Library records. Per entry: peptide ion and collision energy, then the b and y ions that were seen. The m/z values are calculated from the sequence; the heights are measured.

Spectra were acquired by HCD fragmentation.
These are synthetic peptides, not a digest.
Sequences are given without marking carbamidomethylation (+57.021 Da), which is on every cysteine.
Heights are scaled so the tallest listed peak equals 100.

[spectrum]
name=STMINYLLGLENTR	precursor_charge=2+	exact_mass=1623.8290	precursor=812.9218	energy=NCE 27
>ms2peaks
	175.1190|3 = y1
	189.0870|6 = b2
	276.1666|3 = y2
	320.1275|21 = b3
	390.2096|9 = y3
	433.2115|11 = b4
	519.2521|21 = y4
	547.2545|5 = b5
	632.3362|13 = y5
	689.3577|100 = y6
	710.3178|12 = b6
	718.8820|1 = y12++
	802.4418|65 = y7
	823.4019|8 = b7
	915.5258|53 = y8
	936.4859|4 = b8
	993.5074|2 = b9
	1078.5891|32 = y9
	1106.5914|2 = b10
	1192.6321|56 = y10
	1305.7162|13 = y11
	1436.7566|3 = y12

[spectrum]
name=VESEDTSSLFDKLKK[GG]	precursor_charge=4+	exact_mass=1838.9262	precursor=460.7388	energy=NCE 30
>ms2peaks
	229.1183|99 = b2
	261.1557|69 = y1
	315.7185|8 = y4++
	316.1503|16 = b3
	373.2320|9 = y5++
	389.2507|35 = y2
	445.1929|19 = b4
	446.7662|91 = y6++
	502.3347|29 = y3
	503.3082|53 = y7++
	537.9457|3 = y13+++
	546.8242|100 = y8++
	560.2198|42 = b5
	590.3402|100 = y9++
	630.4297|32 = y4
	640.8641|41 = y10++
	661.2675|7 = b6
	698.3776|64 = y11++
	745.4567|52 = y5
	762.8989|8 = y12++
	806.4149|5 = y13++
	892.5251|53 = y6
	1005.6091|7 = y7
	1092.6411|5 = y8

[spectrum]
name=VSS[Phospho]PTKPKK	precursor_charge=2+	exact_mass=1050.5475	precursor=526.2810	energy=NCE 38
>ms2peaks
	147.1128|93 = y1
	187.1077|27 = b2
	275.2078|22 = y2
	349.7316|30 = y6++
	354.1061|11 = b3
	372.2605|100 = y3
	476.7468|12 = y8++
	500.3555|33 = y4
	601.4032|18 = y5
	698.4559|99 = y6
	865.4543|12 = y7
	952.4863|13 = y8

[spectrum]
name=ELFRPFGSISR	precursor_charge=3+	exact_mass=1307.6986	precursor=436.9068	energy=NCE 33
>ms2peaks
	175.1190|61 = y1
	262.1510|35 = y2
	375.2350|24 = y3
	382.2085|6 = y7++
	460.2591|41 = y8++
	462.2671|25 = y4
	519.2885|67 = y5
	533.7933|100 = y9++
	590.3353|15 = y10++
	666.3569|21 = y6
	763.4097|38 = y7

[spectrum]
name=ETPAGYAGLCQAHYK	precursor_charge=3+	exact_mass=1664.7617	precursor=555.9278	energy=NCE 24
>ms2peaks
	147.1128|4 = y1
	231.0975|12 = b2
	310.1761|4 = y2
	447.2350|2 = y3
	460.2263|4 = y7++
	488.7371|2 = y8++
	518.2722|2 = y4
	524.2557|15 = y9++
	605.7873|4 = y10++
	634.2980|31 = y11++
	646.3307|2 = y5
	669.8166|17 = y12++
	718.3430|100 = y13++
	806.3614|8 = y6
	976.4669|6 = y8
	1047.5040|2 = y9

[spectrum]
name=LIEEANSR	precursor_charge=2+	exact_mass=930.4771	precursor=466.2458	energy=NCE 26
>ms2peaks
	227.1754|20 = b2
	262.1510|1 = y2
	356.2180|2 = b3
	376.1939|3 = y3
	409.7038|4 = y7++
	447.2310|9 = y4
	576.2736|17 = y5
	705.3162|100 = y6
	818.4003|9 = y7

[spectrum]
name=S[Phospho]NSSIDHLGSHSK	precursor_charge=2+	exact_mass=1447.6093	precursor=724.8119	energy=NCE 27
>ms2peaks
	147.1128|14 = y1
	234.1448|64 = y2
	282.0486|17 = b2
	369.0806|23 = b3
	371.2037|30 = y3
	440.7172|8 = y8++
	458.2358|25 = y4
	497.2592|16 = y9++
	515.2573|92 = y5
	540.7753|42 = y10++
	584.2913|73 = y11++
	608.2432|11 = b11++
	628.3413|53 = y6
	641.3127|71 = y12++
	651.7592|21 = b12++
	684.2236|7 = b6
	765.4002|85 = y7
	821.2825|18 = b7
	880.4272|100 = y8
	934.3666|28 = b8
	991.3881|9 = b9
	993.5112|36 = y9
	1078.4200|8 = b10
	1080.5432|49 = y10
	1167.5753|12 = y11
	1215.4790|15 = b11

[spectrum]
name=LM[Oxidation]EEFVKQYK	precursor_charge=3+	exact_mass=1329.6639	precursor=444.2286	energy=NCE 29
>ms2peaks
	147.1128|43 = y1
	261.1267|14 = b2
	310.1761|13 = y2
	406.7369|6 = y6++
	438.2347|23 = y3
	471.2582|17 = y7++
	519.2119|4 = b4
	535.7795|46 = y8++
	566.3297|40 = y4
	609.2972|100 = y9++
	665.3981|26 = y5
	812.4665|26 = y6
	941.5091|16 = y7

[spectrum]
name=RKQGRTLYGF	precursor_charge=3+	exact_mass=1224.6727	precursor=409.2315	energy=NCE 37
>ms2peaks
	166.0863|100 = y1
	223.1077|26 = y2
	285.2033|2 = b2
	313.6959|13 = b5++
	364.2197|23 = b6++
	413.2619|4 = b3
	420.7617|28 = b7++
	470.2834|3 = b4
	502.2934|11 = b8++
	530.8041|22 = b9++
	727.4322|1 = b6
	840.5162|2 = b7